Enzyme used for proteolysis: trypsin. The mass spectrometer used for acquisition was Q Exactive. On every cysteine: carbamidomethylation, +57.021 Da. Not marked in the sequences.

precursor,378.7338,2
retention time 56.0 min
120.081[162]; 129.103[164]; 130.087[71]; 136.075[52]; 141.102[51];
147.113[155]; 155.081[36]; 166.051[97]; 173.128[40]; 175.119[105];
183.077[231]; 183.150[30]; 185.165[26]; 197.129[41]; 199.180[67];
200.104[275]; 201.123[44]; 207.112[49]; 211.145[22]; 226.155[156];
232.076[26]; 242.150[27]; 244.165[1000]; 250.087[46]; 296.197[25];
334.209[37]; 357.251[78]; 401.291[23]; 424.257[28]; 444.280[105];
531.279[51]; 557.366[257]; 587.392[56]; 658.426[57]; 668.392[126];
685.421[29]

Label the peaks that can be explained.
147.113 is y1+ +K | 244.165 is y2+ +P | 357.251 is y3+ +L | 444.280 is y4+ +S | 557.366 is y5+ +L | 685.421 is y6+ +Q | 200.104 is b2+ +AQ | 129.103 is y1-H2O+ | 130.087 is y1-NH3+ | 226.155 is y2-H2O+ | 668.392 is y6-NH3+ | 334.209 is y6-H2O++ | 183.077 is b2-NH3+ | 173.128 is internal LS-CO | 183.150 is internal LP-CO | 201.123 is internal LS | 211.145 is internal LP | 242.150 is internal QL

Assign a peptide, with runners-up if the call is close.
AQLSLPK [99%]

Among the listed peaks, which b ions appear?
b2.